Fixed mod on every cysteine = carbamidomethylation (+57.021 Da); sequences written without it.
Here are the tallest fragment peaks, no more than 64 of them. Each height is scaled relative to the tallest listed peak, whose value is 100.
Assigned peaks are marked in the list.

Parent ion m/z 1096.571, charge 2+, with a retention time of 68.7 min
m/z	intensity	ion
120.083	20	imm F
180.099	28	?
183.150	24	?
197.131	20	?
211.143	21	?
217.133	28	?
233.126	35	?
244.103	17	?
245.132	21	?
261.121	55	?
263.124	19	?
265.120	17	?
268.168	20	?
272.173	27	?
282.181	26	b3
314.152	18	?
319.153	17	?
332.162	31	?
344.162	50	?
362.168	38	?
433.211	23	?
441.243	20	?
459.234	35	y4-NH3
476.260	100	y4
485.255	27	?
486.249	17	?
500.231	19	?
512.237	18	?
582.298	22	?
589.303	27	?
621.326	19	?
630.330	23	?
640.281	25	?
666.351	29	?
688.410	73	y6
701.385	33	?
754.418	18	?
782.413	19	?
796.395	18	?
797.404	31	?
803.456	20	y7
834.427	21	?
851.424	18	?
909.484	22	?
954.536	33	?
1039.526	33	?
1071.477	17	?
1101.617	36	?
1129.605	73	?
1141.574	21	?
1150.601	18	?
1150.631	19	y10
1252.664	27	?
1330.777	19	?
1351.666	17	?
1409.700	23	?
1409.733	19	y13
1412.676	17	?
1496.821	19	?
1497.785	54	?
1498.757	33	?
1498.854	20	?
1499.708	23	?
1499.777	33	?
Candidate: LAPILCDGTTTFVDLVPGFR
Estimated probability: 90%
Theoretical neutral mass: 2191.1347 Da | Backbone bonds with an ion: 6 of 19 | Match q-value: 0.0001 | Protein's organism: Mus musculus | Order taken from the database: L1-P3, I4-D7, G8-T10, T11-V13, L15-V16, P17-R20

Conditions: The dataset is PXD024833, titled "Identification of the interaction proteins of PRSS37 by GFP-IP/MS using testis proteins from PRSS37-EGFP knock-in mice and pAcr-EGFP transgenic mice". organism=Mus musculus. Conditions of this sample: material: testis; genotype: PRSS37-EGFP knock-in heterozygous; extract: anti-GFP immunoprecipitation. Proteolytic enzyme: trypsin. Spectra were acquired on TripleTOF 5600.